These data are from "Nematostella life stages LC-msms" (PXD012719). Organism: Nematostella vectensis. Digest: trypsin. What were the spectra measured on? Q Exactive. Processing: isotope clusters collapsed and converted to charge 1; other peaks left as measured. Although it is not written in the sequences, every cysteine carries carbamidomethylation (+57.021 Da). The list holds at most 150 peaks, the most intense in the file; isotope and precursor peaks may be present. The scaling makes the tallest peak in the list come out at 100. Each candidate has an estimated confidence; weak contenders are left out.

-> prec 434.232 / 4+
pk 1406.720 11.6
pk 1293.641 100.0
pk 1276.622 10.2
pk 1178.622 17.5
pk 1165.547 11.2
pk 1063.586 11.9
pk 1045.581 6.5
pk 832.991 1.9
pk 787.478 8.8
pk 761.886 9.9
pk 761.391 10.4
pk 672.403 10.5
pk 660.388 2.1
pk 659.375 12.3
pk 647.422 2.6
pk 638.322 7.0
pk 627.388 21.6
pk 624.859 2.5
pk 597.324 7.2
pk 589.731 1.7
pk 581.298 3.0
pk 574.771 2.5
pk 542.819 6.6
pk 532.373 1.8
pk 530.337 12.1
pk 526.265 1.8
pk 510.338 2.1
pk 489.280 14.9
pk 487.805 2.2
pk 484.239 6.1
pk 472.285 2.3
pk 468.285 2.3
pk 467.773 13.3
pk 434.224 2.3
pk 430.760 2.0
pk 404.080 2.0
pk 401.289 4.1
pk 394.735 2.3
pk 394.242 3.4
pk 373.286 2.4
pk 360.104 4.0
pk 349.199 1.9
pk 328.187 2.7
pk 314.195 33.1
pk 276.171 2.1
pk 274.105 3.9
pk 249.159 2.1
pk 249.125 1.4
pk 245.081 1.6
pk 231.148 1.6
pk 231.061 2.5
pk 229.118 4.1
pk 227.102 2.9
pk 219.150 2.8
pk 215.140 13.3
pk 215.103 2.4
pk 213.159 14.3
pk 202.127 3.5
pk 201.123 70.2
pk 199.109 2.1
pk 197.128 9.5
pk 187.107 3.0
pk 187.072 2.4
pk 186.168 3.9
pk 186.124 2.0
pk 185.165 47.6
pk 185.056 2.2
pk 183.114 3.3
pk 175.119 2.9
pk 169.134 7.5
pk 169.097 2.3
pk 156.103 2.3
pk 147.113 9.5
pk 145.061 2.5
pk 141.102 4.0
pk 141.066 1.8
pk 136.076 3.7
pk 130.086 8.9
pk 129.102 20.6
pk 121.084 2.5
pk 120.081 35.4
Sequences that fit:
  LVDIDDEFKENLRK (99%)
Molecular formula: C76H124N20O26
Calculated monoisotopic mass: 1732.8996 Da
Intensity explained: 67%
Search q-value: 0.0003
Annotated peaks: 147.113 -> y1+ +K | 530.337 -> y4+ +NLR | 659.375 -> y5+ +E | 787.478 -> y6+ +K | 394.242 -> y6++ | 467.773 -> y7++ +F | 1063.586 -> y8+ +E | 1178.622 -> y9+ +D | 1293.641 -> y10+ +D | 1406.720 -> y11+ +I | 761.391 -> y12++ +D | 213.159 -> b2+ +LV | 328.187 -> b3+ +D | 129.102 -> y1-H2O+ | 130.086 -> y1-NH3+ | 1045.581 -> y8-H2O+ | 581.298 -> y9-NH3++ | 1276.622 -> y10-NH3+ | 638.322 -> y10-H2O++ | 185.165 -> a2+ | 187.107 -> int(VD-CO) | 201.123 -> int(DI-CO) | 215.103 -> int(VD) | 229.118 -> int(DI) | 231.061 -> int(DD) | 276.171 -> int(FK) | 360.104 -> int(DDE) | 120.081 -> imm F | 121.084 -> imm F M+1 | 186.168 -> a2+ M+1 | 202.127 -> int(DI-CO) M+1 | 761.886 -> y12++ M+1